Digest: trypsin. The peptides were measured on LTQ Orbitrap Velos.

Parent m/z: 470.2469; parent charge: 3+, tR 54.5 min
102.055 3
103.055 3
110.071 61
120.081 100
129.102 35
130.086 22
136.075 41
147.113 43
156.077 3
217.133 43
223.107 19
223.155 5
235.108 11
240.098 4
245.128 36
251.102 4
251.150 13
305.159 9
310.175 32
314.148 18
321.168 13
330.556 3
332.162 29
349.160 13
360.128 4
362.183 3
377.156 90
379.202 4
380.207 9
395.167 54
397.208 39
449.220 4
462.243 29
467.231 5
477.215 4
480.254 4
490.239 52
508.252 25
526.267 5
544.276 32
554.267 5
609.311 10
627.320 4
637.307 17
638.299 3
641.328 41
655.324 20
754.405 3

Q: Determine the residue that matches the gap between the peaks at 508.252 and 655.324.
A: Between the peaks lies a gap of 147.072, matching phenylalanine (F), for which the residue mass is 147.068.

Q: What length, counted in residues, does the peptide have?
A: Its length is 11 residues.

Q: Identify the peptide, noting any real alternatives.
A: EQHLFLPFSYK
Confidence in the match: 99%
Alternative assignments: -

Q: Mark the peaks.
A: 102.055 (a1), 110.071 (imm(H)), 120.081 (imm(F)), 129.102 (y1-H2O), 130.086 (y1-NH3), 136.075 (imm(Y)), 147.113 (y1), 217.133 (int PF-CO), 223.107 (int SY-CO), 223.155 (int HL-CO), 235.108 (int FS), 240.098 (b2-H2O), 245.128 (int PF), 251.102 (int SY), 251.150 (int HL), 310.175 (y2), 314.148 (int PFS-H2O), 321.168 (y5^2), 332.162 (int PFS), 377.156 (b3-H2O), 395.167 (b3), 397.208 (y3), 480.254 (a4), 490.239 (b4-H2O), 508.252 (b4), 526.267 (y4-H2O), 544.276 (y4), 627.320 (a5), 637.307 (b5-H2O), 638.299 (b5-NH3), 641.328 (y5), 655.324 (b5)

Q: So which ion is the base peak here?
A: m/z 120.081 is imm(F): the immonium ion of phenylalanine.

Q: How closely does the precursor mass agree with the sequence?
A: +0.1 ppm, based on a calculated m/z of 470.2468.